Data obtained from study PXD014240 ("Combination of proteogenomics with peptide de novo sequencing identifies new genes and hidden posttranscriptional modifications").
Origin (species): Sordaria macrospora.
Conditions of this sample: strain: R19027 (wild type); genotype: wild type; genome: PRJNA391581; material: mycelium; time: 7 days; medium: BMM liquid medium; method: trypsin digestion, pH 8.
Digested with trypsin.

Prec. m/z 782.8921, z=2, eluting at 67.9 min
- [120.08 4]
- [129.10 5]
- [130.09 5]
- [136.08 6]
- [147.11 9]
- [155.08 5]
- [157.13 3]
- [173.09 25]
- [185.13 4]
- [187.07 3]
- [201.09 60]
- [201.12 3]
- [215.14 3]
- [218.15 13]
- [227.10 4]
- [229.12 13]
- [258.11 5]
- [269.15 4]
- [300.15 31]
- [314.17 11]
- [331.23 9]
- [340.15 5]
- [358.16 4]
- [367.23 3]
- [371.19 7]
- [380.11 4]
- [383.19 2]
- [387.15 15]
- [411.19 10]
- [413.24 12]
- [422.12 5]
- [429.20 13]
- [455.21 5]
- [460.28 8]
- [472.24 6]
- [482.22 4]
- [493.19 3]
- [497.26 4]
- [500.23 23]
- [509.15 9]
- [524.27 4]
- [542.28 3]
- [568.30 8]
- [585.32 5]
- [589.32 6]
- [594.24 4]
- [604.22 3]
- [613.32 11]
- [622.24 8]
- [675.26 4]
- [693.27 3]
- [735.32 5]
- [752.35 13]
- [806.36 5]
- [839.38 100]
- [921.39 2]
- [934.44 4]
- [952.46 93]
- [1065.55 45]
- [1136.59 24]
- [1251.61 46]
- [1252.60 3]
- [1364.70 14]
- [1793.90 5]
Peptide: AEIDALLSM(+31.99)EELAK - 90%
Chemical formula: C66H113N15O26S | Monoisotopic mass: 1563.7702 Da | Error: -0.3 ppm | Matched intensity: 85% | Backbone bonds with an ion: 12 of 13 | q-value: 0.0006 | Source protein: Small COPII coat GTPase SAR1 (SMACR_06445, A0A8S8ZFW0) | Protein's organism: Sordaria macrospora | Precursor neutral mass: 1563.770 Da | Residues the ladder does not order: A1-E2
Identified fragments: 129.10: y1-H2O | 130.09: y1-NH3 | 147.11: y1 | 157.13: internal AL-CO | 173.09: a2 | 185.13: internal AL | 187.07: internal DA | 201.09: b2 | 201.12: y2-NH3 | 218.15: y2 | 229.12: internal ID | 300.15: internal IDA | 314.17: b3 | 331.23: y3 | 340.15: internal EID-H2O | 358.16: internal EID | 380.11: internal SM(+31.99)E | 411.19: b4-H2O | 413.24: internal IDAL | 422.12: internal M(+31.99)EE | 429.20: b4 | 460.28: y4 | 472.24: a5 | 482.22: b5-H2O | 493.19: internal LSM(+31.99)E | 500.23: b5 | 509.15: internal SM(+31.99)EE | 524.27: y9-H2O^2 | 585.32: a6 | 589.32: y5 | 613.32: b6 | 735.32: y6-NH3 | 752.35: y6 | 839.38: y7 | 952.46: y8 | 1065.55: y9 | 1136.59: y10 | 1251.61: y11 | 1364.70: y12